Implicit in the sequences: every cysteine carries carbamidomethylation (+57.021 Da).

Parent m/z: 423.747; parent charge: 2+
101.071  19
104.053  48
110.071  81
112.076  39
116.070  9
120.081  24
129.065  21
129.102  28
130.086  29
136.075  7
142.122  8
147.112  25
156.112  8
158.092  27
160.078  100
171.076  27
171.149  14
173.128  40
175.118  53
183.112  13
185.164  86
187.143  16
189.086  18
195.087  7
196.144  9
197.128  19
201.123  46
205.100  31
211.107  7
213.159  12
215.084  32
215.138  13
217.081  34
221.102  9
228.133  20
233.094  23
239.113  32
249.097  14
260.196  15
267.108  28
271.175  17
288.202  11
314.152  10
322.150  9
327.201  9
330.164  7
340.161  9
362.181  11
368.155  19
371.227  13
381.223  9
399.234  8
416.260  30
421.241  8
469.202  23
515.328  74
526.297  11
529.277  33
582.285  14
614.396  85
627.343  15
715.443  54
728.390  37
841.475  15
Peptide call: MTVVQLR
Confidence in the match: very strong
Lower-ranked matches: none in contention
Modified residues: none | Molecular formula: C36H67N11O10S | Share of listed intensity explained: 33% | Cleavages seen: 6 of 6 | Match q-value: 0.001 | From protein: Bm10834 (Bm10834, A0A0K0IPP2) | Position in protein: 9-15 | Organism: Brugia malayi | Observed mass: 845.479 Da
Fragment ions: imm Q (101.071) | imm M (104.053) | y1-NH3 (158.092) | y1 (175.118) | a2 (205.100) | b2-H2O (215.084) | b2 (233.094) | y2-NH3 (271.175) | y2 (288.202) | b3-H2O (314.152) | int(VVQ) (327.201) | y3-NH3 (399.234) | y3 (416.260) | y4 (515.328) | y5 (614.396) | y6 (715.443)
Apparently also in the isolation window: VITDITTHEIK (3+), giving y1 (147.112) | b2 (213.159) | y2 (260.196) | y4 (526.297) | y5 (627.343) | y6 (728.390) | y7 (841.475)

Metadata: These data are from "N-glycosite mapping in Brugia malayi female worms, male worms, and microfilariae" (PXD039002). The specimen is from Brugia malayi. Experimental condition: material: microfilariae; time: microfilariae; treatment: PNGase F deglycosylation in 18O water; extract: total tryptic peptides (no enrichment). Proteins were proteolysed with trypsin. Fragment spectra were generated by HCD and measured on Q Exactive.